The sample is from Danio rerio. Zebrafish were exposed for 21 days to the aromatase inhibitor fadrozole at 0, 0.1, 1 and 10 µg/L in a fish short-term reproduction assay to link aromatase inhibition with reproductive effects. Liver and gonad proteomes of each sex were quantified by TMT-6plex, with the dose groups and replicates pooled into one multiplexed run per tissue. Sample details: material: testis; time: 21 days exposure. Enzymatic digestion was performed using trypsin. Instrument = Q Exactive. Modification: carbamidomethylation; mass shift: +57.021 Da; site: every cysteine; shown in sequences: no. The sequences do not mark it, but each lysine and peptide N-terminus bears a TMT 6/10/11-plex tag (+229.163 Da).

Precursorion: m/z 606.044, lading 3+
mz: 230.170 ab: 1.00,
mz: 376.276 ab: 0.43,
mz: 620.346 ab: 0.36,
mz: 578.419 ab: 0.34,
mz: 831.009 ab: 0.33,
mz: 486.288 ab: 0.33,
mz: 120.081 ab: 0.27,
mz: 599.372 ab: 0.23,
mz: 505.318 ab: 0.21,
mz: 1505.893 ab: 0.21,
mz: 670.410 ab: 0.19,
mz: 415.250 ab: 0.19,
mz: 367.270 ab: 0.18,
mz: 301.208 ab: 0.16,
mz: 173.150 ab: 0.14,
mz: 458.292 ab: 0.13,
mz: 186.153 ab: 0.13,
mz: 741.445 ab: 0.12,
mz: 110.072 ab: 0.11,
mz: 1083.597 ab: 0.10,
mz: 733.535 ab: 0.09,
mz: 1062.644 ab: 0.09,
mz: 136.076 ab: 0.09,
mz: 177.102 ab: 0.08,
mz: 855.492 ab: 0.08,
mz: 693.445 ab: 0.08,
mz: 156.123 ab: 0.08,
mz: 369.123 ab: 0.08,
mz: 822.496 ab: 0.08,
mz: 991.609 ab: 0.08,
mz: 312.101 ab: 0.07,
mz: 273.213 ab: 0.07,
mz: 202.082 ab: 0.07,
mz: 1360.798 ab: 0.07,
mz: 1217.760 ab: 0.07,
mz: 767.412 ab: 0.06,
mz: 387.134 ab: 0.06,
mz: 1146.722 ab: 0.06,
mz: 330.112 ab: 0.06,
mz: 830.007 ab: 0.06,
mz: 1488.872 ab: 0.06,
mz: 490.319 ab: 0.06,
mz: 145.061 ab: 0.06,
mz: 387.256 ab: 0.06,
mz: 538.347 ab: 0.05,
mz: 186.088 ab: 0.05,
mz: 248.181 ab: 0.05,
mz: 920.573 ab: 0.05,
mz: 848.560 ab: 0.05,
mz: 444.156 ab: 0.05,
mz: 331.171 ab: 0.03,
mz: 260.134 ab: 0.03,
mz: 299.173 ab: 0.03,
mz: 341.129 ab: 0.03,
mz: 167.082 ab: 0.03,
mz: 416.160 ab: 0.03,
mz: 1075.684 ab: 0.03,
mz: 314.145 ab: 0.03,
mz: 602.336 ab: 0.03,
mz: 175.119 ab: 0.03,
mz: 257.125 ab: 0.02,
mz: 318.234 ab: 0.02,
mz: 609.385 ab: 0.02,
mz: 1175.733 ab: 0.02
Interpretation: ANALAANLDKK
Estimated confidence: 0.99
Lower-ranked matches: none
Elemental formula: C72[13C]12H145N18[15N]3O22 | Theoretical neutral mass: 1815.1187 Da | Bond coverage: 10 of 10 | Precursor neutral mass: 1815.110 Da
Ion assignments:
mz: 230.170 ab: 1.00 annotation: intact tag,
mz: 376.276 ab: 0.43 annotation: y1,
mz: 620.346 ab: 0.36 annotation: ?,
mz: 578.419 ab: 0.34 annotation: ?,
mz: 831.009 ab: 0.33 annotation: ?,
mz: 486.288 ab: 0.33 annotation: b3,
mz: 120.081 ab: 0.27 annotation: ?,
mz: 599.372 ab: 0.23 annotation: b4,
mz: 505.318 ab: 0.21 annotation: ?,
mz: 1505.893 ab: 0.21 annotation: ?,
mz: 670.410 ab: 0.19 annotation: b5,
mz: 415.250 ab: 0.19 annotation: b2,
mz: 367.270 ab: 0.18 annotation: y2^2,
mz: 301.208 ab: 0.16 annotation: b1,
mz: 173.150 ab: 0.14 annotation: ?,
mz: 458.292 ab: 0.13 annotation: a3,
mz: 186.153 ab: 0.13 annotation: ?,
mz: 741.445 ab: 0.12 annotation: b6,
mz: 110.072 ab: 0.11 annotation: ?,
mz: 1083.597 ab: 0.10 annotation: b9,
mz: 733.535 ab: 0.09 annotation: y2,
mz: 1062.644 ab: 0.09 annotation: ?,
mz: 136.076 ab: 0.09 annotation: ?,
mz: 177.102 ab: 0.08 annotation: ?,
mz: 855.492 ab: 0.08 annotation: b7,
mz: 693.445 ab: 0.08 annotation: ?,
mz: 156.123 ab: 0.08 annotation: ?,
mz: 369.123 ab: 0.08 annotation: ?,
mz: 822.496 ab: 0.08 annotation: ?,
mz: 991.609 ab: 0.08 annotation: ?,
mz: 312.101 ab: 0.07 annotation: ?,
mz: 273.213 ab: 0.07 annotation: a1,
mz: 202.082 ab: 0.07 annotation: ?,
mz: 1360.798 ab: 0.07 annotation: ?,
mz: 1217.760 ab: 0.07 annotation: y7,
mz: 767.412 ab: 0.06 annotation: ?,
mz: 387.134 ab: 0.06 annotation: ?,
mz: 1146.722 ab: 0.06 annotation: y6,
mz: 330.112 ab: 0.06 annotation: ?,
mz: 830.007 ab: 0.06 annotation: ?,
mz: 1488.872 ab: 0.06 annotation: ?,
mz: 490.319 ab: 0.06 annotation: ?,
mz: 145.061 ab: 0.06 annotation: ?,
mz: 387.256 ab: 0.06 annotation: a2,
mz: 538.347 ab: 0.05 annotation: y5^2,
mz: 186.088 ab: 0.05 annotation: ?,
mz: 248.181 ab: 0.05 annotation: ?,
mz: 920.573 ab: 0.05 annotation: ?,
mz: 848.560 ab: 0.05 annotation: y3,
mz: 444.156 ab: 0.05 annotation: ?,
mz: 331.171 ab: 0.03 annotation: ?,
mz: 260.134 ab: 0.03 annotation: ?,
mz: 299.173 ab: 0.03 annotation: int NAL,
mz: 341.129 ab: 0.03 annotation: ?,
mz: 167.082 ab: 0.03 annotation: ?,
mz: 416.160 ab: 0.03 annotation: ?,
mz: 1075.684 ab: 0.03 annotation: y5,
mz: 314.145 ab: 0.03 annotation: ?,
mz: 602.336 ab: 0.03 annotation: ?,
mz: 175.119 ab: 0.03 annotation: ?,
mz: 257.125 ab: 0.02 annotation: int AAN,
mz: 318.234 ab: 0.02 annotation: ?,
mz: 609.385 ab: 0.02 annotation: y7^2,
mz: 1175.733 ab: 0.02 annotation: ?